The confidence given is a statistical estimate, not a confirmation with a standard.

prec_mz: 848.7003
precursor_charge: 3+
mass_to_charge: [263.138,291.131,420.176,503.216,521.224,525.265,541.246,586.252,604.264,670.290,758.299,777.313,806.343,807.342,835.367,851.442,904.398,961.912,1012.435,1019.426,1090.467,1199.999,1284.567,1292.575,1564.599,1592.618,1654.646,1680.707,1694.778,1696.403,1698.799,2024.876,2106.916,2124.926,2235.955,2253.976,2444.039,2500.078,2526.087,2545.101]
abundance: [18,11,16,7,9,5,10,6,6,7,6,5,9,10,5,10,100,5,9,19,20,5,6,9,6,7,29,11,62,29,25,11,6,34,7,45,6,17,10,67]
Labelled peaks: {"904.398": "y7+", "2253.976": "y19+", "2124.926": "y18+", "1090.467": "y9+", "1019.426": "y8+", "263.138": "a2+", "420.176": "b3+", "291.131": "b2+", "1680.707": "y14+", "807.342": "y6+", "541.246": "y4+", "1012.435": "y17++", "521.224": "b4+", "806.343": "y20+++", "503.216": "b4-H2O+", "2235.955": "y19-H2O+", "670.290": "y5+", "604.264": "b5-H2O+", "2106.916": "y18-H2O+", "961.912": "y16++", "1199.999": "y20-H2O++"}
Likeliest peptide: [Delta:H(2)C(2)]-TYETTLEKC[Carbamidomethyl]C[Carbamidomethyl]AAADPHEC[Carbamidomethyl]YAK, probability 0.85
Precursor mass error: +0.9 ppm; Intensity explained: 53%; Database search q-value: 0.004; Order not shown by the fragments: L6-E7, K8-A12, C18-K21

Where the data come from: Source species: Homo sapiens. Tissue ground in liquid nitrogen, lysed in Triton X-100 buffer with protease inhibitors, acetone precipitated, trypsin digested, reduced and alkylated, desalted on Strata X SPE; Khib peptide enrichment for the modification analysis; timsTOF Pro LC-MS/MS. Digestion enzyme: trypsin. Acquisition was done on timsTOF Pro. Multiply charged fragments may be listed at their singly charged m/z, since the data were charge-deconvoluted.